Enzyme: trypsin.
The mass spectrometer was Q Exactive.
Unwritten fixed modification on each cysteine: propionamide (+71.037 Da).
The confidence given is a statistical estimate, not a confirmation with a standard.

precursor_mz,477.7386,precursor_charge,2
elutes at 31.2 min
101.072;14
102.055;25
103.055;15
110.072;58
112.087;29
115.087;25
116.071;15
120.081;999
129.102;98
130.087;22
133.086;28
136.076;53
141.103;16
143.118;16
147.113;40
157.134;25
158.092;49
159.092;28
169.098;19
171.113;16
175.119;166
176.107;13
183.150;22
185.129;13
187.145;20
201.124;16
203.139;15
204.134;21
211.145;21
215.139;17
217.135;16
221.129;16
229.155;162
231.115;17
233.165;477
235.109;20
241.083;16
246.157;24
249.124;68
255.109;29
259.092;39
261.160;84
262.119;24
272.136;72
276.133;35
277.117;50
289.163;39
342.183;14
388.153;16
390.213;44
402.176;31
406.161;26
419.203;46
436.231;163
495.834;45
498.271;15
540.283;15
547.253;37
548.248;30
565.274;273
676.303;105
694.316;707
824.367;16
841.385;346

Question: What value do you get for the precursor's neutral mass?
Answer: 953.463 Da, the result of (m/z minus 1.00728) times 2.

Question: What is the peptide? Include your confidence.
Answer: LFEEFNR
How sure: confident, 99%

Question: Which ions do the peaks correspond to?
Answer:
* 102.055 = immonium E
* 112.087 = immonium R-NH3
* 120.081 = immonium F
* 158.092 = y1-NH3
* 175.119 = y1
* 233.165 = a2
* 241.083 = int(EE-H2O)
* 249.124 = int(FE-CO)
* 259.092 = int(EE)
* 261.160 = b2
* 262.119 = int(FN)
* 272.136 = y2-NH3
* 277.117 = int(FE)
* 289.163 = y2
* 388.153 = int(FEE-H2O)
* 406.161 = int(FEE)
* 419.203 = y3-NH3
* 436.231 = y3
* 548.248 = y4-NH3
* 565.274 = y4
* 676.303 = y5-H2O
* 694.316 = y5
* 841.385 = y6

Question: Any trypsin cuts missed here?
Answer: No, none.

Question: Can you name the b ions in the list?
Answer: b2.

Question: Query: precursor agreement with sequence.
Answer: The calculated value is m/z 477.7376, and the resulting error is +2.1 ppm.